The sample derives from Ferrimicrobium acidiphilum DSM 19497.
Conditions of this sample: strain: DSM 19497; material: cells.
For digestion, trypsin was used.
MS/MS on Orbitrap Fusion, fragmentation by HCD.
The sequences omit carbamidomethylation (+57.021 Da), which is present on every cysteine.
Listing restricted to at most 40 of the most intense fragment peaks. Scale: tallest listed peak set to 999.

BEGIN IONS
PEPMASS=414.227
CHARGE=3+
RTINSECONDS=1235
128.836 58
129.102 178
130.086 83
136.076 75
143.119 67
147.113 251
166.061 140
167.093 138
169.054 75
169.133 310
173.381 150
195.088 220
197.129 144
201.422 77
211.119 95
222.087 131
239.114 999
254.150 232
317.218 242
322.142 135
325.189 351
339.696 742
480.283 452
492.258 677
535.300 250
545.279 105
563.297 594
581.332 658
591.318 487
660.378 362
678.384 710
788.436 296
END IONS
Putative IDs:
  THPVGAPTYGLK | 99%
Mods: none | Chemical formula: C57H89N15O16 | Monoisotopic mass: 1239.6612 Da | Cleavages seen: 7 of 11 | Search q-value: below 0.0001 | Source protein: Penicillin-binding protein PbpB (pbpB1, A0A0D8FXR8) | Residues: 629-640 | Protein's organism: Ferrimicrobium acidiphilum | Measured neutral mass: 1239.659 Da
Marked peaks: 129.102 y_1-H2O | 130.086 y_1-NH3 | 136.076 imm. Y | 147.113 y_1 | 169.133 int(PV-CO) | 197.129 int(PV) | 211.119 a_2 | 239.114 b_2 | 254.150 int(PVG) | 317.218 y_3 | 322.142 int(TYG) | 325.189 int(PVGA) | 339.696 y_6²⁺ | 480.283 y_4 | 492.258 b_5 | 535.300 a_6 | 563.297 b_6 | 581.332 y_5 | 660.378 y_6-H2O | 678.384 y_6 | 788.436 y_8-H2O